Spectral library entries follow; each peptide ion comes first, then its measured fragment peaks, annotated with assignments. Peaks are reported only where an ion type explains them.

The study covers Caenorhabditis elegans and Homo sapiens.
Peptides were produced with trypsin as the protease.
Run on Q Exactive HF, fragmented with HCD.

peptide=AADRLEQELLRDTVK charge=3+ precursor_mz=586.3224
129.1019	93	y1-H2O
130.0860	100	y1-NH3
143.0809	14	b2
147.1125	95	y1
347.2299	8	y3
384.1855	16	b7-NH3++
656.3332	18	b6
705.8708	28	b12++
714.4136	7	y6-NH3
731.4408	11	y6
756.3920	24	b13++
805.9217	11	b14++
913.4340	16	b8
Estimated confidence: confident

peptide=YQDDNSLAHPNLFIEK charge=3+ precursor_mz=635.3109
136.0754	100	Y immonium
147.1127	14	y1
173.1281	3	int SL-CO
201.1218	2	int SL
202.0838	3	int NS
209.1040	3	int AH
212.1030	3	int PN
233.1658	3	int LF-CO
258.1441	11	y2-H2O
261.1596	3	int LF
275.1028	6	b2-NH3
276.1545	9	y2
292.1266	8	b2
322.1851	2	int LAH
325.1852	4	int PNL
345.1030	3	int DDN
389.2407	5	y3
432.1346	3	int DDNS
472.2546	5	int PNLF
536.3068	5	y4
860.4854	21	y7
997.5539	4	y8
1068.5854	5	y9
1181.6541	2	y10
Estimated confidence: confident

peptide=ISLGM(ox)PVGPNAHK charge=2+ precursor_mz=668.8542
110.0712	25	H immonium
129.1021	18	y1-H2O
130.0863	13	y1-NH3
147.1126	19	y1
171.1128	5	int LG
173.1281	18	a2
183.1125	6	b2-H2O
201.1230	24	b2
205.0643	17	int GM(ox)
254.1489	5	int PVG
258.1441	27	int SLG
266.1600	7	y2-H2O
284.1698	12	y2
296.1952	7	b3-H2O
318.1483	9	int LGM(ox)
371.2275	6	b4
405.1796	23	int SLGM(ox)
410.2269	5	y8++
454.2659	10	b5-CH4SO
536.2787	8	int PVGPNA
566.3046	12	y5
606.3035	6	y6-NH3
623.3249	47	y6
722.3903	7	y7
819.4473	100	y8
959.5054	11	y10-CH4SO
1023.5034	9	y10
Estimated confidence: confident